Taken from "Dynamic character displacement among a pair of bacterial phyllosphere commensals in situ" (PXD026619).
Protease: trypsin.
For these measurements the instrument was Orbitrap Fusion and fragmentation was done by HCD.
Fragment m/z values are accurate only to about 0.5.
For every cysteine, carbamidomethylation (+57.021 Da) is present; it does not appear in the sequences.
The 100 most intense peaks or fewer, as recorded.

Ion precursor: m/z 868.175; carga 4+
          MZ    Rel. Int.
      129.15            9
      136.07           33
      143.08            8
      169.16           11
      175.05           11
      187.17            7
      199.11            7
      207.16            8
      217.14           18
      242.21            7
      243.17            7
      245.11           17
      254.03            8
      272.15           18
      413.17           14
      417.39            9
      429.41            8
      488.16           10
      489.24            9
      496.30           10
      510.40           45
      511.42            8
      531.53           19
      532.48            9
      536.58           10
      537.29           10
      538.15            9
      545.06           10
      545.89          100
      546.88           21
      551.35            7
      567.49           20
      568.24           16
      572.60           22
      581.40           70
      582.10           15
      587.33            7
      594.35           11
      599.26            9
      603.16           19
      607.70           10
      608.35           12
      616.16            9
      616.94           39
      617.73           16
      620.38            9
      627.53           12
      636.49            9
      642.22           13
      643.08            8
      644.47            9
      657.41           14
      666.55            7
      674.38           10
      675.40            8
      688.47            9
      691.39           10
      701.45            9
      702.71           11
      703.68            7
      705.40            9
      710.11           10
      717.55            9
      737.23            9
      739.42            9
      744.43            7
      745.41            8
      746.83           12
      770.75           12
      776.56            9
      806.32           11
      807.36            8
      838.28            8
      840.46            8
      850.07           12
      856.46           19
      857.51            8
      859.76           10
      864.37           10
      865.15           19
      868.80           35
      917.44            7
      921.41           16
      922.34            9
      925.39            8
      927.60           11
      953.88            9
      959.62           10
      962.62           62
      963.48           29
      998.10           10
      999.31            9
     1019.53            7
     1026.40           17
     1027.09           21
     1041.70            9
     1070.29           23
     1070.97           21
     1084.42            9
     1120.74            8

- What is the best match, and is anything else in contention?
  MLEKTPGVYAAAVSGAPVTDWQLYDTHYTER
Confidence: high, 99%

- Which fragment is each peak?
  y1 +R = 175.05 | y4 +YTE = 568.24 | y5 +H = 705.40 | y6 +T = 806.32 | y7 +D = 921.41 | y8 +Y = 1084.42 | y15++ = 962.62 | y16++ +A = 998.10 | y17++ +G = 1026.40 | b2 +ML = 245.11 | b8 = 856.46 | b9 +Y = 1019.53 | b9++ = 510.40 | b10++ +A = 545.89 | b11++ +A = 581.40 | b12++ +A = 616.94 | b13++ +V = 666.55 | y4-NH3 = 551.35 | a2 = 217.14 | Imm-Y = 136.07 | b8 iso1 = 857.51 | y7 iso1 = 922.34

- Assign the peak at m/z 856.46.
  The identity of the m/z 856.46 peak is b8: the first 8 residues (MLEKTPGV), charge 1+.

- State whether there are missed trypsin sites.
  Yes; the enzyme missed 1, after K4.

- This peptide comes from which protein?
  Peptidase S9 (SB4_03005, A0A147J246, Sphingomonas sanguinis), residues 628 to 658 (other genes whose proteins hold it: 4).

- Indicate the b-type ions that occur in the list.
  b2, b8, b9, b10, b11, b12 and b13.